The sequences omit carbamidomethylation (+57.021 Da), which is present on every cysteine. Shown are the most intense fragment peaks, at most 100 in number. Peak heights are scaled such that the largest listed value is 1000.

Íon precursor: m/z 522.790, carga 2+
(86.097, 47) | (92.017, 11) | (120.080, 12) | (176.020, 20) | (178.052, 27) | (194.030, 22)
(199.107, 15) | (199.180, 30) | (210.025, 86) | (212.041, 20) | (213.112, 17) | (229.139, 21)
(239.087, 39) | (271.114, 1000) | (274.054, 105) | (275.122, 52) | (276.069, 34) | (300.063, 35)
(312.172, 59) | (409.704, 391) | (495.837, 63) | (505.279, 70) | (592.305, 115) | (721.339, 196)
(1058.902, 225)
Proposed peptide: ILPESPNFK (near certain)
Elemental formula: C49H77N11O14; Theoretical neutral mass: 1043.5651 Da; Share of listed intensity explained: 32%; Neutral mass: 1043.565 Da
Ions assigned: {"y4": 505.279, "y5 +S": 592.305, "y6 +E": 721.339, "y7(2+) +P": 409.704, "a2": 199.180, "Imm-L/I": 86.097, "Imm-F": 120.080}

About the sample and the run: Protease for the digest: trypsin. Data acquired on Q Exactive.